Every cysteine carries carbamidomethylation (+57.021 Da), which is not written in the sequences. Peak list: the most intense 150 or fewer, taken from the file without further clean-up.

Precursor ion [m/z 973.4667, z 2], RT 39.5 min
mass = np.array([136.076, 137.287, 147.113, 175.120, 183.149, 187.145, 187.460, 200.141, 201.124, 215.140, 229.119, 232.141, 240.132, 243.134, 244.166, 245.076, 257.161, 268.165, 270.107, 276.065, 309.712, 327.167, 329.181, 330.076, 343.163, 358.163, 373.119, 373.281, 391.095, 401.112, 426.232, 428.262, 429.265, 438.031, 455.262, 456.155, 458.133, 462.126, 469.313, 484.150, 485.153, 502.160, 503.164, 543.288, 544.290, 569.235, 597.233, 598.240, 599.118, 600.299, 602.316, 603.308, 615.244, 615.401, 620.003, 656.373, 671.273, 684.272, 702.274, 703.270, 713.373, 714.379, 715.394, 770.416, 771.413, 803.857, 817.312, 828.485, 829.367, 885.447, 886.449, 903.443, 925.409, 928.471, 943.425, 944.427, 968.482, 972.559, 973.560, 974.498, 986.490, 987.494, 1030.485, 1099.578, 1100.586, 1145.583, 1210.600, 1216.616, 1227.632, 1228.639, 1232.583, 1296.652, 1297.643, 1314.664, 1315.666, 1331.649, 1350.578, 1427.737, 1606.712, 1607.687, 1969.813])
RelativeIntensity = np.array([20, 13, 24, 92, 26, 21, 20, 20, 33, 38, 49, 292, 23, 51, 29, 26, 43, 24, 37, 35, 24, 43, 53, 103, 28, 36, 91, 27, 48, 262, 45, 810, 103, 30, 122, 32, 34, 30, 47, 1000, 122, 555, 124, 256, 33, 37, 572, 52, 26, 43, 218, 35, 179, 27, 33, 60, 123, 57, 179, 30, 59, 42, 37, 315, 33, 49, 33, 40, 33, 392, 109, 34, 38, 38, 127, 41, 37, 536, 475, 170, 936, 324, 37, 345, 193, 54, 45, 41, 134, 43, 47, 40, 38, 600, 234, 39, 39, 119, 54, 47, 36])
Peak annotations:
ion	m/z
y1 +R	175.120
y2 +G	232.141
y4 +PV	428.262
y5 +D	543.288
y6 +I	656.373
y7 +N	770.416
y8 +N[Deamidated]	885.447
y9 +T	986.490
y10 +I	1099.578
y11 +Q	1227.632
y12 +S	1314.664
y13 +L	1427.737
y9-H2O	968.482
y11-NH3	1210.600
y12-H2O	1296.652
b9-NH3	943.425
int(TL-CO)	187.145
int(LS)	201.124
int(TL)	215.140
int(ID)	229.119
int(LSQ)	329.181
int(N[Deamidated]NI)	343.163
y4 iso1	429.265
y5 iso1	544.290
y7 iso1	771.413
y8 iso1	886.449
b9-NH3 iso1	944.427
y9 iso1	987.494
y10 iso1	1100.586
y11 iso1	1228.639
y12 iso1	1315.666
ID: CADATLSQITN[Deamidated]NIDPVGR
Confidence: confident
PTMs: deamidation on N11
Molecular formula: C79H132N24O31S
Mass error: -1.2 ppm
Taxon: Homo sapiens
Measured neutral mass: 1944.919 Da
Residues the ladder does not order: C1-T5, P15-V16

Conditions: Source species: Homo sapiens. The sample: run type: fraction series; strain: Hep3B; material: cells; health: hepatocellular carcinoma; method: Q Exactive, data-dependent LC-MS/MS; fraction: fraction 2. The peptide ions were fragmented by HCD.